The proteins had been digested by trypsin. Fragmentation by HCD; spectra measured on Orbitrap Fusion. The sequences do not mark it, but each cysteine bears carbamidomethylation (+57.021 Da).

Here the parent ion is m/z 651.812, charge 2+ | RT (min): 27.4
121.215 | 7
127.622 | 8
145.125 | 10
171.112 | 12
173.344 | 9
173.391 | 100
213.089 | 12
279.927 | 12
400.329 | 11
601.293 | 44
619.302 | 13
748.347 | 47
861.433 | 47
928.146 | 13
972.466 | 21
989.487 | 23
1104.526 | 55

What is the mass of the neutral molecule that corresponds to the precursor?
Computed: 1301.609 Da. Method: (m/z − 1.00728) × 2.

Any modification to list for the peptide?
None to report.

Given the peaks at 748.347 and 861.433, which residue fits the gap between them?
For a gap of 113.086, the match is leucine or isoleucine (L/I), with residue mass 113.084.

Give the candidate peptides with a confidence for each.
TPDQLEDELSR
Match confidence: 99%

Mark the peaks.
ion	m/z
y9	1104.53
y6	748.35
y7	861.43
y10^2	601.29
y8	989.49
y8-NH3	972.47
y5	619.30
int(PD)	213.09
a2	171.11

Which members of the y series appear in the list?
y5, y6, y7, y8, y9 and y10.